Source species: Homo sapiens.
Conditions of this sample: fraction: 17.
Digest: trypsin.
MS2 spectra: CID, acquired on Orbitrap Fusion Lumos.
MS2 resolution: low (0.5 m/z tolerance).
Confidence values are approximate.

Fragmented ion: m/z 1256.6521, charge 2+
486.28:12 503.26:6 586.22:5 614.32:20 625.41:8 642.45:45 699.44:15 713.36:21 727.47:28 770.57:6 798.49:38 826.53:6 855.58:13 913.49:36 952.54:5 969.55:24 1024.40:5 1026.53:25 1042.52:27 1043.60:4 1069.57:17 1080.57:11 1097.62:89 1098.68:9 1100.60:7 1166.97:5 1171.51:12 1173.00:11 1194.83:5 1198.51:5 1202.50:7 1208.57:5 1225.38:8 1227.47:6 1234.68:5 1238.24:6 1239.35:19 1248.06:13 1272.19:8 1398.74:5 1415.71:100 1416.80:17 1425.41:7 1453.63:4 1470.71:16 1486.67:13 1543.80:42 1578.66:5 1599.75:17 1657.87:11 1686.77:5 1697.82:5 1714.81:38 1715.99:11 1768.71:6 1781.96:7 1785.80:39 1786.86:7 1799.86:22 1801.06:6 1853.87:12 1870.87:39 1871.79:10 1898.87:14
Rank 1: [TMT6plex]-QQQLAGNGAPFEESLAPLQER [very high, 99%]
Calculated mass: 2511.2921 Da
Backbone bonds with an ion: 14 of 20
From protein: Signal transducer and activator of transcription 6 (STAT6, P42226)
Protein positions: 207-227
Protein's organism: Homo sapiens
What each peak is: b2 (486.28), b3 (614.32), y5-NH3 (625.41), y5 (642.45), a4 (699.44), y6 (713.36), b4 (727.47), a5 (770.57), b5 (798.49), y7 (826.53), b6 (855.58), y8 (913.49), b7-NH3 (952.54), b7 (969.55), b8 (1026.53), y9 (1042.52), y9 isotope (1043.60), a9 (1069.57), b9-NH3 (1080.57), b9 (1097.62), b9 isotope (1098.68), y10 (1171.51), y12-NH3 (1398.74), y12 (1415.71), y12 isotope (1416.80), b12-NH3 (1453.63), b12 (1470.71), y13 (1486.67), y14 (1543.80), b13 (1599.75), y15 (1657.87), b14 (1686.77), y16-NH3 (1697.82), y16 (1714.81), y16 isotope (1715.99), b15-H2O (1781.96), y17 (1785.80), y17 isotope (1786.86), b15 (1799.86), b15 isotope (1801.06), b16-NH3 (1853.87), b16 (1870.87), b16 isotope (1871.79), y18 (1898.87)